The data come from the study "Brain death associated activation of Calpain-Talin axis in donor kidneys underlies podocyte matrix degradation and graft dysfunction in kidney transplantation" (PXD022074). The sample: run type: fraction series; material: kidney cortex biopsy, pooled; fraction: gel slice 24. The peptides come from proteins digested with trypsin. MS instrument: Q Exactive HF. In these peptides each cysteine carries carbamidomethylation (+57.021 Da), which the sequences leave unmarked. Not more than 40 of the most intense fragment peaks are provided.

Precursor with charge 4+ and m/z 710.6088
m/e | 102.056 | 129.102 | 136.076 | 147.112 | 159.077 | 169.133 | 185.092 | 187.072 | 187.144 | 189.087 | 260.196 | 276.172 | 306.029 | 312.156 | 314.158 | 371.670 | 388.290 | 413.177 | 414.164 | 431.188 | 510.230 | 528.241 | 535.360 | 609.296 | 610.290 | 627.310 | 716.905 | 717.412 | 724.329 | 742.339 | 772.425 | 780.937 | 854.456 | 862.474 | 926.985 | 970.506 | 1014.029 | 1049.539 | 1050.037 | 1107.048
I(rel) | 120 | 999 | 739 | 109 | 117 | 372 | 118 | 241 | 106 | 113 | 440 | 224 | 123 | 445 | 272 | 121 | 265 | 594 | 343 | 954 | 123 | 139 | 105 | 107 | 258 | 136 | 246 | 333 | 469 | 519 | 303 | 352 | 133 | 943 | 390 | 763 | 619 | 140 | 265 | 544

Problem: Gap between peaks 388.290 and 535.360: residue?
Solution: Delta = 147.070; match: phenylalanine (F) (residue mass 147.068).

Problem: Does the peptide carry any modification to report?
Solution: No, nothing to report.

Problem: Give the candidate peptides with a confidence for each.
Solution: QTSGGPVDASSEYQQELERELFKLK [almost certain]

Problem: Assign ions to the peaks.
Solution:
129.102,y1-H2O
431.188,b5
862.474,y13++
970.506,y15++
136.076,Imm-Y
1014.029,y16++
413.177,b5-H2O
1107.048,y18++
742.339,b8
724.329,b8-H2O
312.156,int PVD
260.196,y2
926.985,y14++
780.937,y12++
414.164,b5-NH3
717.412,y11++ iso1
772.425,y12-NH3++
388.290,y3
1050.037,y17++ iso1
610.290,b7-NH3
716.905,y11++
187.072,int DA
276.172,int FK
1049.539,y17++
528.241,b6
627.310,b7
510.230,b6-H2O
102.056,Imm-E
159.077,int AS
189.087,int TS
147.112,y1
609.296,b7-H2O
535.360,y4

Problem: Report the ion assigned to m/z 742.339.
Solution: For m/z 742.339, the assignment is b8: the first 8 residues (QTSGGPVD), charge 1+.

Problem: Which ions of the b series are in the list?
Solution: b5, b6, b7 and b8.